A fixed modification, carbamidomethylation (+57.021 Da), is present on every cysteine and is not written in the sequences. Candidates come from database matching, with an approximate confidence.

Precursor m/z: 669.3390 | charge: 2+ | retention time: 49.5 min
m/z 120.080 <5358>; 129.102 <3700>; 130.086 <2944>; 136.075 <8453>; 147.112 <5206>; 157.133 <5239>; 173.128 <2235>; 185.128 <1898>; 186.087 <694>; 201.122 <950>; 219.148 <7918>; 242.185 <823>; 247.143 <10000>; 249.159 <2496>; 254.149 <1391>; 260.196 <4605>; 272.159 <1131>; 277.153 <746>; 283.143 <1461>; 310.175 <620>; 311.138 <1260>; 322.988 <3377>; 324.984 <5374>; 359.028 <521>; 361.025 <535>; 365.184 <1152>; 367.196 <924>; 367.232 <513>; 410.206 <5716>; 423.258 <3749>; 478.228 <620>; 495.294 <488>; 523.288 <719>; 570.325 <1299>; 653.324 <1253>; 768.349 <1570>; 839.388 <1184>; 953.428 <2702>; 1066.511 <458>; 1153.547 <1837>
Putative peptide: AISLNADSAQGYK (99%)
Monoisotopic mass: 1336.6623 Da
Error: +0.9 ppm
Backbone bonds with an ion: 9 of 12
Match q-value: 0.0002
Observed mass: 1336.663 Da
Order not shown by the fragments: A1-I2, S8-Q10
Peak identities:
| m/z | ion |
|---|---|
| 129.102 | y1-H2O |
| 130.086 | y1-NH3 |
| 136.075 | imm Y |
| 147.112 | y1 |
| 157.133 | a2 |
| 185.128 | b2 |
| 254.149 | b3-H2O |
| 272.159 | b3 |
| 310.175 | y2 |
| 367.196 | y3 |
| 367.232 | b4-H2O |
| 478.228 | y4-NH3 |
| 570.325 | b6 |
| 653.324 | y6 |
| 768.349 | y7 |
| 839.388 | y8 |
| 953.428 | y9 |
| 1066.511 | y10 |
| 1153.547 | y11 |

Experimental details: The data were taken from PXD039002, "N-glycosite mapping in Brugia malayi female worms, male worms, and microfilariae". The sample comes from Brugia malayi. The sample: material: whole worms; time: adult female; treatment: PNGase F deglycosylation in 18O water; extract: total tryptic peptides (no enrichment). Protein cleavage by trypsin. MS instrument: Q Exactive | fragmentation: HCD.